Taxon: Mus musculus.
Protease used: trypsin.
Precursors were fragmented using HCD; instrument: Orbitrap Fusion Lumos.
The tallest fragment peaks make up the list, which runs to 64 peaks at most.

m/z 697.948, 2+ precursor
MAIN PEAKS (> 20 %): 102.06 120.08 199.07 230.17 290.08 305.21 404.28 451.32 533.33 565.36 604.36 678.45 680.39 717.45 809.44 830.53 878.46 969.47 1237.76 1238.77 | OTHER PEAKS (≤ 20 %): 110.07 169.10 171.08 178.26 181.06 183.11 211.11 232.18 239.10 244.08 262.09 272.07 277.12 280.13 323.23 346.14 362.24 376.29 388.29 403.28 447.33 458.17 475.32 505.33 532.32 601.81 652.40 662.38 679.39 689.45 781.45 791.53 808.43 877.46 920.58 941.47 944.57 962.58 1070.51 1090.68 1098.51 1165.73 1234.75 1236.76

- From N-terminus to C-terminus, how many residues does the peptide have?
  The peptide has 7 residues.

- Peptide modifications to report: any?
  Yes, this peptide has a TMTpro tag on the N-terminus and a TMTpro tag on K7.

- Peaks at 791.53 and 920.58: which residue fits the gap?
  The step is 129.05; glutamate (E) has residue mass 129.04 and matches it.

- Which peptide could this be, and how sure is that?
  [TMTpro]-GIEILNK[TMTpro]
Reliability: 99%

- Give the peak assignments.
  451.32 -> y1, 565.36 -> y2, 678.45 -> y3, 791.53 -> y4, 920.58 -> y5, 362.24 -> b1, 475.32 -> b2, 604.36 -> b3, 717.45 -> b4, 830.53 -> b5, 944.57 -> b6, 447.33 -> a2, 689.45 -> a4, 102.06 -> imm. E, 305.21 -> tag ion